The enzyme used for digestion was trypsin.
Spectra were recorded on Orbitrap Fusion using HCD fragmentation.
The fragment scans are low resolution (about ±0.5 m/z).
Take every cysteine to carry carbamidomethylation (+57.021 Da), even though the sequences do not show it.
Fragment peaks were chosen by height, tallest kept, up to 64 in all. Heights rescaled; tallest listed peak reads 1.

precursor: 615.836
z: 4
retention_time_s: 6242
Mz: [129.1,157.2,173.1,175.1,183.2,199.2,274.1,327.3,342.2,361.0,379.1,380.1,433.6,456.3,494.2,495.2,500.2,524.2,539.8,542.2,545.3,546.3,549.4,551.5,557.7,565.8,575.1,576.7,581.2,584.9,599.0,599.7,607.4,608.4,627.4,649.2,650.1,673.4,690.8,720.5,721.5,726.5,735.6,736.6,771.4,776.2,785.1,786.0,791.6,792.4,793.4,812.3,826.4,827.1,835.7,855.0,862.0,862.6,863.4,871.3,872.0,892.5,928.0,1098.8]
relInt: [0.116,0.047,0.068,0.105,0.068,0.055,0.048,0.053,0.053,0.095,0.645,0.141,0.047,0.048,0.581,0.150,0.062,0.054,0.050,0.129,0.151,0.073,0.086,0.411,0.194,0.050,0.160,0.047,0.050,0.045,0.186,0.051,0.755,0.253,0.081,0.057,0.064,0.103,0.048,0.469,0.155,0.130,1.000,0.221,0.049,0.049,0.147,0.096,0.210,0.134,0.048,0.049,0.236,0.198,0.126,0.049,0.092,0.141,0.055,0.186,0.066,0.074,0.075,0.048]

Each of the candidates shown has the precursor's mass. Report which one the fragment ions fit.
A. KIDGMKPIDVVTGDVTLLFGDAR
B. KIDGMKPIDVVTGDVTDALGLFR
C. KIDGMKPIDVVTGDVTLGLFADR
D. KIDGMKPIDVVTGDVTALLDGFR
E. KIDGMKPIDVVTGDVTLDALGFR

D fits best. Matches (b and y ions) = 16 for A, 14 for B, 15 for C, 22 for D and 15 for E.

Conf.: 99%
Annotated peaks:
175.1,y1
379.1,y3
494.2,y4
607.4,y5
720.5,y6
361.0,y6++
791.6,y7
892.5,y8
545.3,b5
673.4,b6
549.4,b10++
599.0,b11++
735.6,b14++
785.1,b15++
835.7,b16++
557.7,b16+++
871.3,b17++
157.2,y1-H2O
726.5,b14-H2O++
862.0,b17-H2O++
380.1,y3 iso1
495.2,y4 iso1
546.3,b5 iso1
608.4,y5 iso1
721.5,y6 iso1
792.4,y7 iso1